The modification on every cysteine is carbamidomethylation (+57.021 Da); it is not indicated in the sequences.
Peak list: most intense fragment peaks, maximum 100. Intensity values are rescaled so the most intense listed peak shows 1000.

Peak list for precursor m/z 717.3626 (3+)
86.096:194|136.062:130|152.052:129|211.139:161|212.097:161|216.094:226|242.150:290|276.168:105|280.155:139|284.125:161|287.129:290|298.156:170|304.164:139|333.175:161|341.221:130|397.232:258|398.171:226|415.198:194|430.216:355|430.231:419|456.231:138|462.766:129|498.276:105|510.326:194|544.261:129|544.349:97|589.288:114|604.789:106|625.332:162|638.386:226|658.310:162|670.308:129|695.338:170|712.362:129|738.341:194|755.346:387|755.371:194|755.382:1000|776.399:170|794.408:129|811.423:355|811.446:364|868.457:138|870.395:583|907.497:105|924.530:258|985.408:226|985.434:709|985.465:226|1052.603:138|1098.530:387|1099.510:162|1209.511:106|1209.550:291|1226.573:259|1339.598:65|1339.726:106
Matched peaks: 333.175 is y3, 430.231 is y4, 658.310 is y6, 755.371 is y7, 870.395 is y8, 985.434 is y9, 1226.573 is y11, 868.457 is y16^2, 216.094 is b2, 287.129 is b3, 415.198 is b4, 625.332 is b6, 712.362 is b7, 811.423 is b8, 924.530 is b9, 738.341 is y7-NH3, 1209.550 is y11-NH3, 604.789 is y11-H2O^2, 398.171 is b4-NH3, 695.338 is b7-NH3, 794.408 is b8-NH3, 907.497 is b9-NH3, 242.150 is IQ internal, 284.125 is PGE internal, 341.221 is VIQ internal, 638.386 is PISVIQ internal, 86.096 is imm. L/I
Candidates, best first:
* TNAQPISVIQIDDPNNPGEK - high
PTMs: none; Calculated mass: 2149.0651 Da; Precursor error: +0.4 ppm; Intensity explained: 51%; Backbone bonds with an ion: 13 of 19; Precursor neutral mass: 2149.066 Da; Order taken from the database: T1-N2, P5-I6, Q10-I11, G18-K20

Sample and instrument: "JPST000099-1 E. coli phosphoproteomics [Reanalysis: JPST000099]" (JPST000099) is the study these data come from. Sample source (organism): Escherichia coli. Conditions of this sample: extract: phosphopeptide enrichment. Peptides were produced with trypsin as the protease. The instrument used was TripleTOF 5600.